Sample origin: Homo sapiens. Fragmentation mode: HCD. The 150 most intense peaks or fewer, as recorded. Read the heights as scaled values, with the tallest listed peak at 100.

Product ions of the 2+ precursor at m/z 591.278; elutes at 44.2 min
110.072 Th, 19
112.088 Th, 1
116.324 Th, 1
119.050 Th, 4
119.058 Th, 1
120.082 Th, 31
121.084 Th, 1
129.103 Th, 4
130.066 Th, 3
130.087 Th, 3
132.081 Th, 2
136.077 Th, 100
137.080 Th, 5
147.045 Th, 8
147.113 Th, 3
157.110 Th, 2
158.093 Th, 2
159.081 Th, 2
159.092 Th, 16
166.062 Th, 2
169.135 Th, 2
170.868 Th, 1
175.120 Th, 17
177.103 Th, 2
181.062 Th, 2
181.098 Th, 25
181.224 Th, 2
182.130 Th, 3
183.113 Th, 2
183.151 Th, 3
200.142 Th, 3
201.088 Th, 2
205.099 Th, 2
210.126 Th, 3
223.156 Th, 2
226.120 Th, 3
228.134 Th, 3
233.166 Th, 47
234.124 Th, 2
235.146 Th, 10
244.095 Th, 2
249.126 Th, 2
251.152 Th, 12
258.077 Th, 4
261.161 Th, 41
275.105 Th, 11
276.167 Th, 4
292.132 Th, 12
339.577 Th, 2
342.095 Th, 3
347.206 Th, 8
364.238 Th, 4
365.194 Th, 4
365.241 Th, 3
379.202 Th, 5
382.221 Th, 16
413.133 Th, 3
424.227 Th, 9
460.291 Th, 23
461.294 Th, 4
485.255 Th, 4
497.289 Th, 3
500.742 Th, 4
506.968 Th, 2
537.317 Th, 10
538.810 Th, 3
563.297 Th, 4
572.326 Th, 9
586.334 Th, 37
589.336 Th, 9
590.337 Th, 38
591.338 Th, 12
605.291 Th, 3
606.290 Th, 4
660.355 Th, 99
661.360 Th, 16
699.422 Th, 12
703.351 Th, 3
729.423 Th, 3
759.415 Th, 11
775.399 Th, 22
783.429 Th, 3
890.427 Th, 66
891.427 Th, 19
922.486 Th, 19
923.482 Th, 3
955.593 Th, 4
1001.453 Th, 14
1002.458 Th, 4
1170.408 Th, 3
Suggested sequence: YQDDAELATR [0.99]
PTMs: none
Chemical formula: C49H76N14O20
Precursor neutral mass: 1180.541 Da
Stretches of unproven order: Y1-Q2, D4-A5
Peak labels: 112.088 R-NH3 immonium, 136.077 Y immonium, 137.080 Y immonium M+1, 157.110 y1-H2O, 158.093 y1-NH3, 175.120 y1, 201.088 int(AE), 244.095 int(QD), 275.105 b2-NH3, 276.167 y2, 292.132 b2, 347.206 y3, 379.202 y7-H2O^2, 460.291 y4, 461.294 y4 M+1, 500.742 y9-H2O^2, 589.336 y5, 775.399 y7, 890.427 y8, 891.427 y8 M+1, 1001.453 y9-NH3, 1002.458 y9-NH3 M+1